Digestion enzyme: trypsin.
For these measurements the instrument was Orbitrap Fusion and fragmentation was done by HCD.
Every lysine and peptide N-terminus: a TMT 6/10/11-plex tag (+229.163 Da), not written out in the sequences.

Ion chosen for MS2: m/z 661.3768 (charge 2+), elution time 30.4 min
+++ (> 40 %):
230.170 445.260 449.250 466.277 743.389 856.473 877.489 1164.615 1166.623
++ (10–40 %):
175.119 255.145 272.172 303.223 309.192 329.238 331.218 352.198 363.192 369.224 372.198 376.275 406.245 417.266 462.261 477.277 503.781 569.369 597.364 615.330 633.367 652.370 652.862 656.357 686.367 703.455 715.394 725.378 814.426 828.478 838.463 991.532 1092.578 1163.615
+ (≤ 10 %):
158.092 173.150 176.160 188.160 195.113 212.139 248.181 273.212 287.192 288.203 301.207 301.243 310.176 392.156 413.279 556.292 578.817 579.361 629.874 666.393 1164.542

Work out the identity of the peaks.
175.12 y1 +R; 272.17 y2 +P; 369.22 y3 +P; 466.28 y4 +P; 579.36 y5 +I; 666.39 y6 +S; 877.49 y8 +PN; 991.53 y9 +N; 331.22 b1 +T; 445.26 b2 +N; 656.36 b4 +PN; 743.39 b5 +S; 856.47 b6 +I; 158.09 y1-NH3; 255.15 y2-NH3; 352.20 y3-NH3; 449.25 y4-NH3; 725.38 b5-H2O; 838.46 b6-H2O; 303.22 a1; 417.27 a2; 715.39 a5; 828.48 a6; 652.37 precursor-H2O^2; 652.86 precursor-NH3^2; 195.11 PP internal; 230.17 tag ion

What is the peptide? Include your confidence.
TNPNSIPPPR
Estimated confidence: 99%

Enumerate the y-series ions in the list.
y1, y2, y3, y4, y5, y6, y8 and y9.

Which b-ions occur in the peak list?
b1, b2, b4, b5 and b6.

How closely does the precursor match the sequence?
The calculated m/z comes out at 661.3749, for an error of +2.8 ppm.